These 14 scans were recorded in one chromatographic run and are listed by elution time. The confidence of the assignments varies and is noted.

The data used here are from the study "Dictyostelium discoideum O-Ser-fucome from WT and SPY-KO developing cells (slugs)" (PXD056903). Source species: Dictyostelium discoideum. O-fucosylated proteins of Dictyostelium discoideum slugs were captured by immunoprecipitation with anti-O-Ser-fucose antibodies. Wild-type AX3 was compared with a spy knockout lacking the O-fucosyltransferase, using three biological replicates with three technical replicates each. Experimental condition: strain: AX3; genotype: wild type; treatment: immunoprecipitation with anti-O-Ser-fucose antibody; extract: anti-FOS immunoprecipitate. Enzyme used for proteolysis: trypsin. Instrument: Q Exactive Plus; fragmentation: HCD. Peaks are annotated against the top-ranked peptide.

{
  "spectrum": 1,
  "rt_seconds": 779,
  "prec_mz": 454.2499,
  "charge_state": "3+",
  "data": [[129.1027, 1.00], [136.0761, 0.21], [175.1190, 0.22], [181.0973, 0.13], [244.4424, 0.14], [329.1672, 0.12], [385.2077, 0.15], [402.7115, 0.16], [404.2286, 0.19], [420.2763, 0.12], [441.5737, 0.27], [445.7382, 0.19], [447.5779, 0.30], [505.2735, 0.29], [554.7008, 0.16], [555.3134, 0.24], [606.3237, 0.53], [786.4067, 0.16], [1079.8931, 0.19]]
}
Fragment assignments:
606.32: y5+
447.58: p-H2O+++
505.27: y4+
555.31: b5+
175.12: y1+
404.23: y3+
786.41: y7-H2O+
402.71: y7++
Interpretation: KVEPTPTTTTQR with an M+2 precursor
How sure: probable
Formula: C57H99N17O21
Calculated mass: 1357.7201 Da
Source protein: Uncharacterized transmembrane protein DDB_G0282483 (DDB_G0282483, Q54SG3)
Location: 222-233
Taxon: Dictyostelium discoideum

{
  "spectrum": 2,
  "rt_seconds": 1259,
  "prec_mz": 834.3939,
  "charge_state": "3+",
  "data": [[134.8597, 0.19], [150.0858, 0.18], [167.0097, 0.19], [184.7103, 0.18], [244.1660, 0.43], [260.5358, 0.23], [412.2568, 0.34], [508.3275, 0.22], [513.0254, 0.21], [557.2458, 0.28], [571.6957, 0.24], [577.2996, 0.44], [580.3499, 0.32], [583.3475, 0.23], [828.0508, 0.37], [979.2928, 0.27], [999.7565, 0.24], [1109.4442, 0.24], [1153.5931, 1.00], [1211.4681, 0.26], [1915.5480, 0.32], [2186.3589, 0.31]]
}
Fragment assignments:
1153.59: y13+
577.30: y13++
244.17: y2+
828.05: p-NH3+++
412.26: y4+
580.35: y6+
Interpretation: TTPSANSAASNAGSEPSSGGSTPAPAPK with an M+2 precursor
How sure: possible

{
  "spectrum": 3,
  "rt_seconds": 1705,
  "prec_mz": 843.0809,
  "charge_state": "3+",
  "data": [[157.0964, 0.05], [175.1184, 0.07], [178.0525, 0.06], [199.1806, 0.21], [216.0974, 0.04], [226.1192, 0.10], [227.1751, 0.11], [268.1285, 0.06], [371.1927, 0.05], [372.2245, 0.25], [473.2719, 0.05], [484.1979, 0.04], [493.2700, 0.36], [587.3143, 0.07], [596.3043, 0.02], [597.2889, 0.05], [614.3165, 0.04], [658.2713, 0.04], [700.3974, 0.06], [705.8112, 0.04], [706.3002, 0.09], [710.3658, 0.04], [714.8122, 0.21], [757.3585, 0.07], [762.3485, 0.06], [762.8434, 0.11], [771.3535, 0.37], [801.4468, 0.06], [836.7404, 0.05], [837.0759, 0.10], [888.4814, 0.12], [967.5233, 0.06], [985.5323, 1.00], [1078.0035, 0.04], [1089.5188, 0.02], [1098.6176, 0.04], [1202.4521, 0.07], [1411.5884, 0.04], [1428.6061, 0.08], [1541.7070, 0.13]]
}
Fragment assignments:
985.53: y9+
771.35: b14++
493.27: y9++
372.22: y3+
714.81: b13++
199.18: a2+
1541.71: b14+
888.48: y8+
762.84: b14-NH3++
227.18: b2+
226.12: internal PQ
837.08: p-NH3+++
706.30: b13-NH3++
1428.61: b13+
587.31: y5+
801.45: y7+
762.35: b14-H2O++
700.40: y6+
967.52: y9-H2O+
836.74: p-H2O+++
473.27: y4+
705.81: b13-H2O++
1098.62: y10+
614.32: internal PSTLNT
216.10: internal SQ
1078.00: b20++
1411.59: b13-NH3+
710.37: b6+
484.20: internal SQMH
Interpretation: ILSQMHSSSNNNDLPSTLNTPQK with an M+1 precursor
How sure: probable
Formula: C104H172N32O39S
Calculated mass: 2525.2180 Da
Source protein: RCR-type E3 ubiquitin transferase (DDB_G0284853, Q54P29)
Location: 3154-3176
Taxon: Dictyostelium discoideum

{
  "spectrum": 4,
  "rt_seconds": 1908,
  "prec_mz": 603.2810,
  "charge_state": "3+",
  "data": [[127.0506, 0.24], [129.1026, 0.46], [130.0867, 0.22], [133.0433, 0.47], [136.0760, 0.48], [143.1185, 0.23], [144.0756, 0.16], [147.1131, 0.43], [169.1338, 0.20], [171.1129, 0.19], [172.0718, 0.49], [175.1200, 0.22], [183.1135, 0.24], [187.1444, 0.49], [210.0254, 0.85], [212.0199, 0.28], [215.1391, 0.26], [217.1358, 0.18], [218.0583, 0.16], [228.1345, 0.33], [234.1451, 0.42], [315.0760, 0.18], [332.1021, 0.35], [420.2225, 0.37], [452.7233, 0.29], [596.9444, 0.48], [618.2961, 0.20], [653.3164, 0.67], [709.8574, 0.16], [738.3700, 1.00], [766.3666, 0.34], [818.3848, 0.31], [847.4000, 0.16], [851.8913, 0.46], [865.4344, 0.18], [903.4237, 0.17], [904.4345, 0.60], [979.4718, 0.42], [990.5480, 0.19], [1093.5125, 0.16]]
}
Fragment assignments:
738.37: y13++
653.32: y11++
172.07: b2+
596.94: p-H2O+++
133.04: C(cam) immonium
129.10: y1-H2O+
147.11: y1+
234.15: y2+
332.10: b3+
818.38: y14++
130.09: y1-NH3+
315.08: b3-NH3+
709.86: y12++
144.08: a2+
Interpretation: NGC[Carbamidomethyl]GIAFTDHC[Carbamidomethyl]NILSK with an M+1 precursor
How sure: probable
Formula: C75H119N23O25S2
Calculated mass: 1805.8189 Da
Source protein: FNIP repeat-containing protein (DDB_G0283195, Q1ZXF9)
Location: 534-549
Taxon: Dictyostelium discoideum

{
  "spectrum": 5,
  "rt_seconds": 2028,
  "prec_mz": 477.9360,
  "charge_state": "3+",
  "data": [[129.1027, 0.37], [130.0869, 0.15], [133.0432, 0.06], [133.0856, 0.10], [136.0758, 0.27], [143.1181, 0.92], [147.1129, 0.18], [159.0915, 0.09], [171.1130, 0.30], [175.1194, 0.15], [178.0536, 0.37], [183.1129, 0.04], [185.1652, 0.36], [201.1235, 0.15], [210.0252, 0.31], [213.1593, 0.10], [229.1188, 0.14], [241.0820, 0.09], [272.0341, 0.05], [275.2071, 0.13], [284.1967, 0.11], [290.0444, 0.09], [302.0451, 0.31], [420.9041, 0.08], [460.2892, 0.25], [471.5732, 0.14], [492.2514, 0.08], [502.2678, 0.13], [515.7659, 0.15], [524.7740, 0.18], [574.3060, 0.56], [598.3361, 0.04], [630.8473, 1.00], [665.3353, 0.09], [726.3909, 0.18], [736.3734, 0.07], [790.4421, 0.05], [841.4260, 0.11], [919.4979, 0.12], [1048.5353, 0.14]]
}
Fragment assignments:
630.85: y10++
143.12: a2+
574.31: y9++
129.10: y1-H2O+
185.17: internal LV-CO
171.11: b2+
524.77: y8++
147.11: y1+
201.12: internal VE-CO
130.09: y1-NH3+
515.77: y8-H2O++
229.12: internal VE
1048.54: y8+
275.21: y2+
919.50: y7+
284.20: b3+
213.16: internal LV
420.90: y10+++
133.04: C(cam) immonium
790.44: y6+
Interpretation: GLLVEEEC[Carbamidomethyl]ILKK with an M+1 precursor
How sure: confident
Formula: C63H111N15O20S
Calculated mass: 1429.7851 Da

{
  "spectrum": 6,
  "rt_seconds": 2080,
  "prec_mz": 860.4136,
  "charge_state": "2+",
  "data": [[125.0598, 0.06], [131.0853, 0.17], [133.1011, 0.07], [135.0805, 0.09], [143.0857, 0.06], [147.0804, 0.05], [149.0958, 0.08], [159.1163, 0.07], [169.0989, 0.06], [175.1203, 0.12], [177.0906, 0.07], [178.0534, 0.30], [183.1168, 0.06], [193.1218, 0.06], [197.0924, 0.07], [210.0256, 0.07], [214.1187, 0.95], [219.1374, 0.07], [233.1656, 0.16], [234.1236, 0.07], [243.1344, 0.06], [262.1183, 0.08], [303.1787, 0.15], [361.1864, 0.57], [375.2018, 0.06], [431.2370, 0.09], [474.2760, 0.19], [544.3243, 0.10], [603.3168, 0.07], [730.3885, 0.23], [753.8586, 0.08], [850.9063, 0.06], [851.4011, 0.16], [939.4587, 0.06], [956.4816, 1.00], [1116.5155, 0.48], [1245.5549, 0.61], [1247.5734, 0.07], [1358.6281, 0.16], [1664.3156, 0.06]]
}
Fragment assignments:
956.48: y8+
214.12: b2+
1245.55: y10+
361.19: b3+
1116.52: y9+
730.39: y6+
474.28: b4+
1358.63: y11+
851.40: p-NH3++
303.18: y2+
175.12: y1+
544.32: y4+
431.24: y3+
262.12: internal NF
603.32: b5+
234.12: internal NF-CO
197.09: b2-NH3+
850.91: p-H2O++
375.20: internal NFI
243.13: internal IE
939.46: y8-NH3+
Interpretation: VNFIEC[Carbamidomethyl]PEGEIQQR with an M+1 precursor
How sure: confident
Formula: C73H115N21O25S
Calculated mass: 1717.8094 Da
Source protein: RuvB-like helicase 2 (rvb2, Q54UW5)
Location: 218-231
Taxon: Dictyostelium discoideum

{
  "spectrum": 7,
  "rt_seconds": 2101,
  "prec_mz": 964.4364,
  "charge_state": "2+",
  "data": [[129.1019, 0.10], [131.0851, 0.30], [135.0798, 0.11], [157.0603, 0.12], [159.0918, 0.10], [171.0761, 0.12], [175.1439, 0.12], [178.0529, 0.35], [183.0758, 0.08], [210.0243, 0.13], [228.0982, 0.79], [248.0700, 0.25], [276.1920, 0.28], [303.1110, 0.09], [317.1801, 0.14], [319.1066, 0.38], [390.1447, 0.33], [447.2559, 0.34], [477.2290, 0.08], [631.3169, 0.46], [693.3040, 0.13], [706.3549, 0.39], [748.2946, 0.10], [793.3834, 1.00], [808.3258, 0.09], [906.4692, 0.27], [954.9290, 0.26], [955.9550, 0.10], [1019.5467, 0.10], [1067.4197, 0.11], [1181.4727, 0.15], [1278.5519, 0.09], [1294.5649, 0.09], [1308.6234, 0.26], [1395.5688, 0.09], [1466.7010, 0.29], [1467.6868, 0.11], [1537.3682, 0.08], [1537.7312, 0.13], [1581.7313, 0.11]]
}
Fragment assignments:
228.10: b3-H2O+
954.93: p-NH3++
1181.47: y10+
693.30: y6+
171.08: b2-H2O+
1067.42: y9+
129.10: y1-H2O+
159.09: W immonium
1294.56: y11+
808.33: y7+
477.23: y4+
Interpretation: STGVWTINC[Carbamidomethyl]VDSEDNTK with an M+2 precursor
How sure: probable
Formula: C79H124N22O32S
Calculated mass: 1924.8473 Da
Source protein: Conditioned medium factor receptor 1 (cmfB, Q9U641)
Location: 219-235
Taxon: Dictyostelium discoideum

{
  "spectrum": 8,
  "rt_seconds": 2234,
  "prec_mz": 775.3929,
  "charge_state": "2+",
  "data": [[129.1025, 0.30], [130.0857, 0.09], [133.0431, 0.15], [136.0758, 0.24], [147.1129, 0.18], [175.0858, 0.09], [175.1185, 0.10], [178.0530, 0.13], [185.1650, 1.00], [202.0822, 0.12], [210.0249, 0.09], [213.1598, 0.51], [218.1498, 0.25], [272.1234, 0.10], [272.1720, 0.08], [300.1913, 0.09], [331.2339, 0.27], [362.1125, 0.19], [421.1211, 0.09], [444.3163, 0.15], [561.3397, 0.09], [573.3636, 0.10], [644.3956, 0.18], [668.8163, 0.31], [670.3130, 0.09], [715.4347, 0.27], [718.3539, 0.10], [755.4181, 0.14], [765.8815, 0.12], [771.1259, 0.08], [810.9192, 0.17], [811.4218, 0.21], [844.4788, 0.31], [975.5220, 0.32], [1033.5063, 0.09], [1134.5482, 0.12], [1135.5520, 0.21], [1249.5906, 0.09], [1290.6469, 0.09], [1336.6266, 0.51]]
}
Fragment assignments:
185.17: a2+
213.16: b2+
1336.63: y12+
975.52: y9+
844.48: y8+
668.82: y12++
129.10: y1-H2O+
715.43: y7+
331.23: y3+
218.15: y2+
1135.55: y10+
362.11: internal SNC[Carbamidomethyl]
644.40: y6+
147.11: y1+
444.32: y4+
133.04: C(cam) immonium
765.88: p-H2O++
202.08: internal SN
573.36: y5+
718.35: y13++
272.12: internal EAA
300.19: b3+
1249.59: y11+
421.12: internal C[Carbamidomethyl]ME
130.09: y1-NH3+
Interpretation: IVSNC[Carbamidomethyl]MEAAEILAK with an M+1 precursor
How sure: confident
Formula: C65H113N17O22S2
Calculated mass: 1547.7688 Da
Source protein: Pyruvate dehydrogenase E1 component subunit beta, mitochondrial (pdhB, Q86HX0)
Location: 241-254
Taxon: Dictyostelium discoideum

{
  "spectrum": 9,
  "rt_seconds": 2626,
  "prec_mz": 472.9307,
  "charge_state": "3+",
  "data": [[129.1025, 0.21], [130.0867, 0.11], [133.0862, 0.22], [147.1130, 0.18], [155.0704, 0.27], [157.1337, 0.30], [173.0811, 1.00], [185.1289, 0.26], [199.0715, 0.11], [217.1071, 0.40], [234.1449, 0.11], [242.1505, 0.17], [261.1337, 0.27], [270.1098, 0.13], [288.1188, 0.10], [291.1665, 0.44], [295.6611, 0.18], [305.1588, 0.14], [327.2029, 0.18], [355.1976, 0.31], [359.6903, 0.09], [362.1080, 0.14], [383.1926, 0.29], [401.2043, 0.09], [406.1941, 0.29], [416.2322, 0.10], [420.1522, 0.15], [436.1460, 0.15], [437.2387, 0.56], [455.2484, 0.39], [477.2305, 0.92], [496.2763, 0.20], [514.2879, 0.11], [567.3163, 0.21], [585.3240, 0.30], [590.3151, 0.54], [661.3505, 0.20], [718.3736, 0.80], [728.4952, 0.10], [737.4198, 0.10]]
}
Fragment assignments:
477.23: y5+
718.37: y8+
590.32: y6+
291.17: y3+
585.32: b6+
157.13: internal AI-CO
406.19: y4+
383.19: b4-H2O+
185.13: internal AI
567.32: b6-H2O+
129.10: y1-H2O+
661.35: y7+
496.28: b5-H2O+
295.66: y6++
147.11: y1+
242.15: internal ALG
270.11: b3-H2O+
130.09: y1-NH3+
514.29: b5+
234.14: y2+
199.07: b2-H2O+
737.42: b8-H2O+
288.12: b3+
416.23: y9++
359.69: y8++
401.20: b4+
Interpretation: ESAILALGAIADGSK with an M+1 precursor
How sure: confident
Formula: C61H106N16O22
Calculated mass: 1414.7668 Da
Source protein: Transportin (tnpo, Q55CQ7)
Location: 449-463
Taxon: Dictyostelium discoideum

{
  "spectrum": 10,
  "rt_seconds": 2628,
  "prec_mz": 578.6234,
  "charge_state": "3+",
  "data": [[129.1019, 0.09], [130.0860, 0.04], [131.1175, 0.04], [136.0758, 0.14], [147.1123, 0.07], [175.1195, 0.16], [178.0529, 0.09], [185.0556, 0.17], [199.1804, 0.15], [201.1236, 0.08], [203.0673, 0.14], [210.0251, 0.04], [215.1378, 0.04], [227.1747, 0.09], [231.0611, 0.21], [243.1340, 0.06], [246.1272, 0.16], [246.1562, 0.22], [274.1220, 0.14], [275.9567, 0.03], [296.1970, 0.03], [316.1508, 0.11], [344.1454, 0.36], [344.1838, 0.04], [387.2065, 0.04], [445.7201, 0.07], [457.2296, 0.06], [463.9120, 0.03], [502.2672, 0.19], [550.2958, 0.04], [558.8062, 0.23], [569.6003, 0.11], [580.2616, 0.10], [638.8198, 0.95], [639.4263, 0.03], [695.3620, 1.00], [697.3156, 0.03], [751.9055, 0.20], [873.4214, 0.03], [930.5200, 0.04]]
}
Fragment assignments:
695.36: y11++
638.82: y10++
344.15: b3+
558.81: y9++
246.16: y2+
231.06: b2+
751.91: y12++
502.27: y8++
246.13: internal LC[Carbamidomethyl]-CO
175.12: y1+
199.18: internal IL-CO
203.07: a2+
274.12: internal LC[Carbamidomethyl]
316.15: a3+
227.17: internal IL
445.72: y7++
457.23: b4+
243.13: internal LE
344.18: internal LET
550.30: y9-NH3++
215.14: internal LE-CO
387.21: internal ILC[Carbamidomethyl]
463.91: y11+++
Interpretation: DDILC[Carbamidomethyl]LLETEREAR with an M+1 precursor
How sure: confident
Formula: C71H121N21O27S
Calculated mass: 1731.8461 Da
Source protein: Small ribosomal subunit protein eS28 (rps28, Q54MZ5)
Location: 56-69
Taxon: Dictyostelium discoideum

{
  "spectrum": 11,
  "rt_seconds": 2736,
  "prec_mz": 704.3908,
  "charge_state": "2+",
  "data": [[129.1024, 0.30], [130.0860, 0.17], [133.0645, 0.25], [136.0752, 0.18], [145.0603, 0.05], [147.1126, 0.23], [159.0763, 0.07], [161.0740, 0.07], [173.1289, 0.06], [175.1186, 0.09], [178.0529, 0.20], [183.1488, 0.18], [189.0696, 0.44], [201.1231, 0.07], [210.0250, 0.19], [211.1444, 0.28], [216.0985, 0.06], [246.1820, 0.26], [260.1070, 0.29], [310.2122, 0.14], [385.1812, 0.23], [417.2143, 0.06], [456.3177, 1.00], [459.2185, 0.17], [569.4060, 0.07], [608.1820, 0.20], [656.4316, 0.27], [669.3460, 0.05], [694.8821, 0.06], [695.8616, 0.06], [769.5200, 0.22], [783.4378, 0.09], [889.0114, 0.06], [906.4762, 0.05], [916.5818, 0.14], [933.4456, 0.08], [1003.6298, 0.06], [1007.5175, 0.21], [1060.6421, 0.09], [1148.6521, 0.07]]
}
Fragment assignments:
456.32: y4+
189.07: b2+
129.10: y1-H2O+
260.11: b3+
211.14: internal IP
656.43: y6+
246.18: y2+
147.11: y1+
769.52: y7+
183.15: internal IP-CO
130.09: y1-NH3+
916.58: y8+
310.21: internal PIV
1060.64: y10+
933.45: b10-H2O+
569.41: y5+
201.12: internal LS
161.07: a2+
159.08: internal AS
1003.63: y9+
173.13: internal LS-CO
694.88: p-H2O++
216.10: internal GAS
145.06: internal SG
Interpretation: MGASGSFLSIPIVK with an M+1 precursor
How sure: confident
Formula: C64H107N15O18S
Calculated mass: 1405.7639 Da
Source protein: Vacuolar protein sorting-associated protein VTA1 homolog (vta1, Q55B11)
Location: 49-62
Taxon: Dictyostelium discoideum

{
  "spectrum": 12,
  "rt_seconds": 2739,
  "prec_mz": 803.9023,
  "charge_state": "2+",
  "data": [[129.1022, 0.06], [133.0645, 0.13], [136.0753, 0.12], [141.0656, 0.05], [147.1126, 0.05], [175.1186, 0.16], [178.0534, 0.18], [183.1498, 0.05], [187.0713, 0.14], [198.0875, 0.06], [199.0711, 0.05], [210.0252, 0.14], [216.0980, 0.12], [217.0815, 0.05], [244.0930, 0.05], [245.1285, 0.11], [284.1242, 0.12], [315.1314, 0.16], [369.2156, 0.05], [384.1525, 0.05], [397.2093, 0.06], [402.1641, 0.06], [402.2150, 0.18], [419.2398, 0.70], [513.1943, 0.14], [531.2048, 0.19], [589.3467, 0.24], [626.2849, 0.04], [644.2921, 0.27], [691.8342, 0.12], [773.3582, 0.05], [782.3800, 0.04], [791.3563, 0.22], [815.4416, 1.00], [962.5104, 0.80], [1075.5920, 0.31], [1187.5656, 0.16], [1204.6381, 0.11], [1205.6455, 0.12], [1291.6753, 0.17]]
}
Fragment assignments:
815.44: y7+
962.51: y8+
419.24: y3+
1075.59: y9+
644.29: b6+
589.35: y5+
791.36: b7+
531.20: b5+
402.22: y3-NH3+
1291.68: y11+
315.13: b3+
1187.57: b11+
175.12: y1+
187.07: b2+
513.19: b5-H2O+
216.10: internal QS
1205.65: y10+ isotope
284.12: internal PEG
245.13: internal FP
1204.64: y10+
402.16: b4+
397.21: internal PEGI
198.09: internal QS-H2O
199.07: internal SE-H2O
384.15: b4-H2O+
217.08: internal SE
244.09: internal DQ
626.28: b6-H2O+
Interpretation: ADQSEIFPEGIPFR with an M+1 precursor
How sure: confident
Formula: C73H108N18O23
Calculated mass: 1604.7835 Da
Source protein: Uncharacterized protein (DDB_G0288419, Q54IY9)
Location: 217-230
Taxon: Dictyostelium discoideum

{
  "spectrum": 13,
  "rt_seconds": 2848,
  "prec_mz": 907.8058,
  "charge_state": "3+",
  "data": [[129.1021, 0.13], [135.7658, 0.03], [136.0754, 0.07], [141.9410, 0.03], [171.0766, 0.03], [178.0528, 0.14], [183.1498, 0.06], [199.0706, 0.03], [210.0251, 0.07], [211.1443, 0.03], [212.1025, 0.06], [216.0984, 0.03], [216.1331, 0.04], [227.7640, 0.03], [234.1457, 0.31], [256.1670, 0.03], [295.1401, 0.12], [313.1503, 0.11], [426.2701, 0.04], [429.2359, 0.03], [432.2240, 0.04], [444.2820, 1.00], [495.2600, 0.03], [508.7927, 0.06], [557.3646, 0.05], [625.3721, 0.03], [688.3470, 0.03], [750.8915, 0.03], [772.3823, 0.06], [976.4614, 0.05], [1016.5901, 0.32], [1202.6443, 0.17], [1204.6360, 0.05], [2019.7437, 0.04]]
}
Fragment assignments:
444.28: y4+
1016.59: y9+
234.15: y2+
1202.64: y11+
129.10: y1-H2O+
295.14: internal PNT-H2O
313.15: internal PNT
508.79: y9++
212.10: internal PN
772.38: b8-H2O+
183.15: internal IP-CO
557.36: y5+
976.46: b10+
426.27: y4-H2O+
216.13: y2-H2O+
216.10: internal SQ
211.14: internal IP
Interpretation: LSQSSSTVDAGILSTADAPNTFIPISK with an M+1 precursor
How sure: possible

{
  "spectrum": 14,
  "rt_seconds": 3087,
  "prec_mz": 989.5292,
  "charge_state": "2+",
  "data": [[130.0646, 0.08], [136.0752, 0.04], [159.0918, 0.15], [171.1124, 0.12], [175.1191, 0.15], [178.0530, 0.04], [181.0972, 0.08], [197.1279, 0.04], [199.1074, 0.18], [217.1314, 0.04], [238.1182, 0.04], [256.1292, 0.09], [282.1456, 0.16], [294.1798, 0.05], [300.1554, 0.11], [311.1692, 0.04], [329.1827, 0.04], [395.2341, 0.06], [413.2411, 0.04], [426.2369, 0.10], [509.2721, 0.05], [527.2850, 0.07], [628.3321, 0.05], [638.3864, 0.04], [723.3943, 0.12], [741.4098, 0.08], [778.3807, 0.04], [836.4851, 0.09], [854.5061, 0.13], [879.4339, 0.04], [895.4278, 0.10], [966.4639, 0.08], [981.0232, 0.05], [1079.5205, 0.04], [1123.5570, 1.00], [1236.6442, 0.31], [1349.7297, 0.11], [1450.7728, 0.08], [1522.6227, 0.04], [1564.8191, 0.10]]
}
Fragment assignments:
1123.56: y10+
1236.64: y11+
199.11: b2+
282.15: b3-H2O+
175.12: y1+
854.51: b8+
723.39: b7-H2O+
171.11: a2+
1349.73: y12+
300.16: b3+
426.24: internal PTLN
1564.82: y14+
836.49: b8-H2O+
181.10: b2-H2O+
1450.77: y13+
741.41: b7+
527.29: b5+
395.23: b4-H2O+
628.33: b6+
509.27: b5-H2O+
413.24: b4+
311.17: internal TLN-H2O
329.18: internal TLN
879.43: y8+
778.38: y7+
Interpretation: TPTLNTLLPFTTTNVMGR with an M+1 precursor
How sure: confident
Formula: C87H145N23O27S
Calculated mass: 1976.0401 Da
Source protein: Protein psiI (psiI, Q54I92)
Location: 67-84
Taxon: Dictyostelium discoideum